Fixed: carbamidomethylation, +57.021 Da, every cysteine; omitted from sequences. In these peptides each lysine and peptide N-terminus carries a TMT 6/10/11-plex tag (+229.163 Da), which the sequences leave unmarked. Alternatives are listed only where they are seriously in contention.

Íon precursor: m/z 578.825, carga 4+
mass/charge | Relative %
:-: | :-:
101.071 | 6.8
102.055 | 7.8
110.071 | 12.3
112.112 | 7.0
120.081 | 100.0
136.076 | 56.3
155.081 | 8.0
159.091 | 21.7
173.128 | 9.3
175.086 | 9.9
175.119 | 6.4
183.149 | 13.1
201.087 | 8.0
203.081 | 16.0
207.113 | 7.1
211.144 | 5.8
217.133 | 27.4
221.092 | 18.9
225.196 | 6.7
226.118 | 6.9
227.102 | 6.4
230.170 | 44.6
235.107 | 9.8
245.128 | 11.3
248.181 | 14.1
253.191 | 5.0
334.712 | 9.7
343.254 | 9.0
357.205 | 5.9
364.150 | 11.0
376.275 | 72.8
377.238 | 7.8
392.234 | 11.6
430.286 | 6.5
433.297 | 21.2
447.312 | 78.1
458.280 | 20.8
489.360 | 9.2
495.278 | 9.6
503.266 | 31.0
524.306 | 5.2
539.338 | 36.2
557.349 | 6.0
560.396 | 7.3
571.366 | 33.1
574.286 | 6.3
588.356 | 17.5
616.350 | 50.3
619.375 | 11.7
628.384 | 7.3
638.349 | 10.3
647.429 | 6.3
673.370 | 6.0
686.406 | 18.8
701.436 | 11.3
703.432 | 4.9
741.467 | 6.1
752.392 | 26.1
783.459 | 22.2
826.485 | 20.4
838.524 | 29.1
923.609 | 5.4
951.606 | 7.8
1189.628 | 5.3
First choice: ESGIPIYAEIFTDSIAK (confidence 0.99)
Share of listed intensity explained: 47%
Bond coverage: 8 of 16
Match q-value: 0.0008
Neutral mass: 2311.271 Da
Stretches of unproven order: E1-G3, P5-I6, Y7-E9, I10-D13
Ions assigned:
ion	m/z
Imm-F	120.081
y2	447.312
y1	376.275
Imm-Y	136.076
b4	616.350
tag ion	230.170
b3	503.266
b6	826.485
a4	588.356
internal YAE	364.150
Imm-E	102.055
y3	560.396
y2-NH3	430.286
internal PIYAE	574.286
y4	647.429
b9	1189.628

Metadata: Protease for the digest: trypsin. Data were collected with HCD fragmentation on Q Exactive.